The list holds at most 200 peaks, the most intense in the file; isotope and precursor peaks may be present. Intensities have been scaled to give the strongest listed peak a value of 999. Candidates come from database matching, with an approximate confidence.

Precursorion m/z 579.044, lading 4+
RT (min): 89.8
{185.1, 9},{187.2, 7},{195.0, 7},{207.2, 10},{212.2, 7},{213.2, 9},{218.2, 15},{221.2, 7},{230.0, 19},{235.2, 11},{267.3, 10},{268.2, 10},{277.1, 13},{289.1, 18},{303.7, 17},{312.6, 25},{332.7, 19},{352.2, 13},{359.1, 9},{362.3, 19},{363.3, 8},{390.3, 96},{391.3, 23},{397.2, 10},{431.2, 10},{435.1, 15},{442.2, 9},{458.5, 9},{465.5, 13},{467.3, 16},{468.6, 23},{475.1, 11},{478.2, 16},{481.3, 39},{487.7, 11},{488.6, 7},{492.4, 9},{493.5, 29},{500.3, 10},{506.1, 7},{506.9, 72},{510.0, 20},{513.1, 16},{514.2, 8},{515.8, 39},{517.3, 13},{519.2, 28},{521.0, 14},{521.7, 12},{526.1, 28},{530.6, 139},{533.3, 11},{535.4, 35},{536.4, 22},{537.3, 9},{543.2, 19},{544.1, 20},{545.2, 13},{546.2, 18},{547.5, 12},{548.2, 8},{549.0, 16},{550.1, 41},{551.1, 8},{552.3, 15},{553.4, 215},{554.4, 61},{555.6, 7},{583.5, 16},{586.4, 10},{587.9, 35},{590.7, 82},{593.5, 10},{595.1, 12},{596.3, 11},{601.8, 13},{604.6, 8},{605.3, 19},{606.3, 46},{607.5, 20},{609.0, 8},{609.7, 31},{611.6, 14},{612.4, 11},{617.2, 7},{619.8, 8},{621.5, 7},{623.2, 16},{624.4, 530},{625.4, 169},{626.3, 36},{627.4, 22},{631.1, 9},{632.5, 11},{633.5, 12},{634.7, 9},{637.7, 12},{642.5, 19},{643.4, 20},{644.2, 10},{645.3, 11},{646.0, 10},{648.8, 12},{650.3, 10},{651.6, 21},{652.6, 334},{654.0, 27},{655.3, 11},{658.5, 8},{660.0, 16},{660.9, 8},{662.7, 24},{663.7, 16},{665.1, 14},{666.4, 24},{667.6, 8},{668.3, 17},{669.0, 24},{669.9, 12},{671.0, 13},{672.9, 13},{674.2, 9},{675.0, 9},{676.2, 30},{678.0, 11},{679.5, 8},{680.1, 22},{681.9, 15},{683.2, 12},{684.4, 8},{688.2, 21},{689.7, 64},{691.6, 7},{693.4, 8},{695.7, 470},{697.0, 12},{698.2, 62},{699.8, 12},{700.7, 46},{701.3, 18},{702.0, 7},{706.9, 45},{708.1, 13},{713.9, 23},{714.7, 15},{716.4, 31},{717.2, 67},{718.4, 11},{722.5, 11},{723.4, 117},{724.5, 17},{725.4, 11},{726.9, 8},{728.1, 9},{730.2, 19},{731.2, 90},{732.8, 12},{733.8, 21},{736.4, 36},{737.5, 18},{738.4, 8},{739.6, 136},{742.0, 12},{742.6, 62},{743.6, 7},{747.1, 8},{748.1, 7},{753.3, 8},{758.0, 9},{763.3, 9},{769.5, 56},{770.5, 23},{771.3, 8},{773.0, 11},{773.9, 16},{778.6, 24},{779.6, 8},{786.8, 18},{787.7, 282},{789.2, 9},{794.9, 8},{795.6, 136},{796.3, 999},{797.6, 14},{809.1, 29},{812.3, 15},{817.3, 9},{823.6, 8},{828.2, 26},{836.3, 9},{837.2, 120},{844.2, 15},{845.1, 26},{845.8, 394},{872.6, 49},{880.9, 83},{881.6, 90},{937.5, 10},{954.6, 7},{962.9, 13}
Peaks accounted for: 390.3 -> y4 | 553.4 -> y5 +Y | 624.4 -> y6 +A | 723.4 -> y7 +V | 590.7 -> y16^3 | 652.6 -> y17^3 +W | 695.7 -> y18^3 +E | 739.6 -> b12^2 | 796.3 -> b13^2 +L | 845.8 -> b14^2 +V | 880.9 -> b15^2 +A | 535.4 -> y5-H2O | 606.3 -> y6-H2O | 731.2 -> y13^2 or b12-NH3^2 | 391.3 -> y4+i | 554.4 -> y5+i | 607.5 -> y6-H2O+i | 625.4 -> y6+i | 724.5 -> y7+i
Sequences that fit:
#1 DNEWGYSRRVVDLVAYTAAK [0.99]
Modified residues: none | Explained intensity: 51% | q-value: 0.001 | Protein's organism: Schizosaccharomyces pombe | Precursor neutral mass: 2312.147 Da | Residues whose order the peaks leave open: D1-N2, G5-D12, T17-K20

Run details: The biological material was derived from Schizosaccharomyces pombe OY26. Experimental condition: strain: oy26; material: whole cell lysate; extract: in-gel digest with AspN. The peptides result from digestion with Asp-N. Peptides were fragmented with CID and the spectra were recorded on LTQ Orbitrap Elite. Fragment masses are of low resolution, good to about 0.5 m/z.